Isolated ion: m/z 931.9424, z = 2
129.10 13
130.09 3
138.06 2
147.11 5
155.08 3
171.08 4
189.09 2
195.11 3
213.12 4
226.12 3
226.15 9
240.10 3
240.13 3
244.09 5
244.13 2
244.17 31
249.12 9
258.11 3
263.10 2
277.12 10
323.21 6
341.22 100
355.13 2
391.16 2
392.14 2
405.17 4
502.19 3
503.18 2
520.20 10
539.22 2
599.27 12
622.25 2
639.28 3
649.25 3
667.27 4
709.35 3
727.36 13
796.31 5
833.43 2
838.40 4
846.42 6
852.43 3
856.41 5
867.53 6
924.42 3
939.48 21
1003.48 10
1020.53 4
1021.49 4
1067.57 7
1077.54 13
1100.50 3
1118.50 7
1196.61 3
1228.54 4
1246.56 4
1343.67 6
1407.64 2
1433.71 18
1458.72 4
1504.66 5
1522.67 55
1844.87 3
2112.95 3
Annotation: 147.11: y1, 244.17: y2, 341.22: y3, 939.48: y8, 1067.57: y9, 1196.61: y10, 1343.67: y11, 1458.72: y12, 277.12: b2, 405.17: b3, 520.20: b4, 667.27: b5, 796.31: b6, 924.42: b7, 1407.64: b11, 1522.67: b12, 129.10: y1-H2O, 130.09: y1-NH3, 226.15: y2-H2O, 323.21: y3-H2O, 502.19: b4-H2O, 503.18: b4-NH3, 1504.66: b12-H2O, 249.12: a2, 639.28: a5, 195.11: int(PP), 240.10: int(EQ-H2O), 244.09: int(QD), 258.11: int(EQ), 263.10: int(DF), 391.16: int(QDF), 392.14: int(DFE), 599.27: int(PKEED)
Proposed peptides:
1. FEQDFEKPKEEDPPK 0.99
Formula: C84H123N19O29; Monoisotopic mass: 1861.8734 Da; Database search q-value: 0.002; Source protein: Enamelin (ENAM, Q9NRM1); Protein's organism: Homo sapiens; Neutral mass: 1861.870 Da; Residues the ladder does not order: F1-E2, P8-E11

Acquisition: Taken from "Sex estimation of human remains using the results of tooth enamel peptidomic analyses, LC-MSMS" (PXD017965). The sample analysed here came from Homo sapiens. Enamel etched with 1.5 M HCl (three 4-min or one 10-min incubation), dried, desalted on SDB-XC StageTips; nanoLC on 50 cm C18 column, Q Exactive Plus, data-dependent HCD MS/MS. Sample details: material: tooth enamel (archaeological remains). There was no protease digestion in this experiment.